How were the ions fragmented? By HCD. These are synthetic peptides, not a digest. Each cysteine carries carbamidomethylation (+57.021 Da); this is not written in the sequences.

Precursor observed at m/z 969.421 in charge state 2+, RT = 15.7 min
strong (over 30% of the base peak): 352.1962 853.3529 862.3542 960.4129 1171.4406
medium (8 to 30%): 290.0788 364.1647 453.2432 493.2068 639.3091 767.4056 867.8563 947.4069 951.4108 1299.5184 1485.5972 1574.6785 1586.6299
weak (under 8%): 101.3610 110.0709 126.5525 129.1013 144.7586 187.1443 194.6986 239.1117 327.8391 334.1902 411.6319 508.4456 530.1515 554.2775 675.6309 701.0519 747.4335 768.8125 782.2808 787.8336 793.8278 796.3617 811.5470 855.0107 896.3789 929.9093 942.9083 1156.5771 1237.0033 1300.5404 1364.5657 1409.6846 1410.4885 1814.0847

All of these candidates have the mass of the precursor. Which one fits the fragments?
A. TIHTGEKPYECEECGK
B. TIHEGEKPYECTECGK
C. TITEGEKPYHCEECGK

It's A: TIHTGEKPYECEECGK. b and y ions matched to peaks: 18 for A, 10 for B and 9 for C.

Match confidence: 99%
Fragment matches: 110.0709 [imm. H], 129.1013 [y1-H2O], 187.1443 [a2], 239.1117 [int. HT], 290.0788 [int. EC], 334.1902 [b3-H2O], 352.1962 [b3], 364.1647 [y3], 453.2432 [b4], 493.2068 [y4], 639.3091 [b6], 767.4056 [b7], 782.2808 [y6], 787.8336 [b13^2+], 793.8278 [y13^2+], 853.3529 [y14-H2O^2+], 862.3542 [y14^2+], 867.8563 [b14^2+], 896.3789 [b15^2+], 960.4129 [prec-H2O^2+], 1156.5771 [b10], 1171.4406 [y9], 1299.5184 [y10], 1485.5972 [y12], 1574.6785 [b13], 1586.6299 [y13]